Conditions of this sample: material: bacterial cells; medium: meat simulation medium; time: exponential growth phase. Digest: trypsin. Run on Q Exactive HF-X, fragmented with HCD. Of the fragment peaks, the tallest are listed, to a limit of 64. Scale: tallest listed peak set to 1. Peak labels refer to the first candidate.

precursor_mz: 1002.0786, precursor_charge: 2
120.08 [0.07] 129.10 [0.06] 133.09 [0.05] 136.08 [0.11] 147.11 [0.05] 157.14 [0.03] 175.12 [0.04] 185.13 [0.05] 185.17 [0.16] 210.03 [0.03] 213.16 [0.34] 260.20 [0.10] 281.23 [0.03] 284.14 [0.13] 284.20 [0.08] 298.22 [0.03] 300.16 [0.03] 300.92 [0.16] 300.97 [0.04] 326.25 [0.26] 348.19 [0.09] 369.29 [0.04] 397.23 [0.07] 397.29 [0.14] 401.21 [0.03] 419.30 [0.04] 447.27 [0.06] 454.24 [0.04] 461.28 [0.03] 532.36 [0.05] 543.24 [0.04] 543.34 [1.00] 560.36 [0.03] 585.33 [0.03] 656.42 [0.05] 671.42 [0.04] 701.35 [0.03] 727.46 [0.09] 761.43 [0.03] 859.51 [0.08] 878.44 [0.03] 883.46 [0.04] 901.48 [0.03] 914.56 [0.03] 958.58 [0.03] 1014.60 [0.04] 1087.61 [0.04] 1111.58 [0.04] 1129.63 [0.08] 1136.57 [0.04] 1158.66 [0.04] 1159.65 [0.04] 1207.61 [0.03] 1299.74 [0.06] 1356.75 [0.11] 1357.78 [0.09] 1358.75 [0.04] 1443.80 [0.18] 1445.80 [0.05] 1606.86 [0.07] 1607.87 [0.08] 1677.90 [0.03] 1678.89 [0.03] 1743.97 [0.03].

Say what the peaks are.
147.11,y1 +K
260.20,y2 +L
543.34,y4 +PW
656.42,y5 +I
727.46,y6 +A
1014.60,y9 +TSV
1129.63,y10 +D
1299.74,y12 +GL
1356.75,y13 +G
1443.80,y14 +S
1606.86,y15 +Y
1677.90,y16 +A
213.16,b2 +LV
326.25,b3 +L
397.29,b4 +A
560.36,b5 +Y
761.43,b8 +SGG
1743.97,b17
129.10,y1-H2O
185.17,a2
369.29,a4
532.36,a5
157.14,internal-LA-CO
185.13,internal-LA
284.14,internal-PW
284.20,internal-VLA
348.19,internal-LAY
397.23,internal-IPW
447.27,internal-VLAY
136.08,Imm-Y
1607.87,y15 isotope
1678.89,y16 isotope

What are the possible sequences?
1. LVLAYSGGLDTSVAIPWLK - 99%